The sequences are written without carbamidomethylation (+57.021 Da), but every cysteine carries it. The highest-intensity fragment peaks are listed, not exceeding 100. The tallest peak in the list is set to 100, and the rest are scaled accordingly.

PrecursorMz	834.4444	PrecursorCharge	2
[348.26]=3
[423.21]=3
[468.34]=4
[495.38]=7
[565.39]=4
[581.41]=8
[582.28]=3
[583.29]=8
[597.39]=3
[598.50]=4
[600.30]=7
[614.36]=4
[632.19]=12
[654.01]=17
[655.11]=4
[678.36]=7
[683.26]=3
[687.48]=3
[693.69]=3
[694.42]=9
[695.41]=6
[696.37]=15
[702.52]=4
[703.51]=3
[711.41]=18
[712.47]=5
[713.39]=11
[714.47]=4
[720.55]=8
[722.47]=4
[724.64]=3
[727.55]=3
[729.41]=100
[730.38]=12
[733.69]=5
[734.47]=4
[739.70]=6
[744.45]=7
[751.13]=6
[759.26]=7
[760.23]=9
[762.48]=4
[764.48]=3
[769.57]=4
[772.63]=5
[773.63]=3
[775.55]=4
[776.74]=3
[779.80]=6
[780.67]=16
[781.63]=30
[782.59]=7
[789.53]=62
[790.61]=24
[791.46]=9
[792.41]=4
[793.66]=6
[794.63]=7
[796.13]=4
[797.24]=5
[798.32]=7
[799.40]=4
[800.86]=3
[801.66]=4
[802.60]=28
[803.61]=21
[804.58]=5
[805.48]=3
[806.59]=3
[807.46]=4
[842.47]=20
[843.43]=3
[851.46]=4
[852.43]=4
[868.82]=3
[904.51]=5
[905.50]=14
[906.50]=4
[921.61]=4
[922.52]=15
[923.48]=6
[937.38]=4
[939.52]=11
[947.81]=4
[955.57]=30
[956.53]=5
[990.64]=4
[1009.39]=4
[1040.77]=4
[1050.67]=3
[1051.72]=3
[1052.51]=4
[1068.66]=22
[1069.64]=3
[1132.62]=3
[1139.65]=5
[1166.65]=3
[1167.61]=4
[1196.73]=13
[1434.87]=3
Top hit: DINEGALLLPHFNSK
Posterior probability: 99%
Theoretical neutral mass: 1666.8679 Da; Cleavages seen: 11 of 14; Neutral mass: 1666.874 Da; Specificity: one end was not made by the enzyme
Marked peaks: 729.41: y6, 955.57: y8, 1068.66: y9, 842.47: y7, 711.41: y6-H2O or y13-H2O^2+, 696.37: b7-NH3, 922.52: b9-NH3, 1196.73: y11, 632.19: y5, 730.38: y6 iso1, 713.39: b7, 939.52: b9, 720.55: y13^2+, 583.29: b6-NH3, 495.38: y4, 600.30: b6, 923.48: b9-NH3 iso1, 1139.65: y10, 956.53: y8 iso1, 614.36: y5-H2O, 921.61: b9-H2O, 714.47: b7 iso1, 1051.72: y9-NH3, 1069.64: y9 iso1, 843.43: y7 iso1, 348.26: y3, 1434.87: b13, 1050.67: y9-H2O

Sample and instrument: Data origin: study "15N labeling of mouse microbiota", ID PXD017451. Digestion was done with trypsin. The mass spectrometer used was LTQ Orbitrap Elite, with CID as the fragmentation method. Fragments were measured at unit resolution, so match them within 0.5 m/z.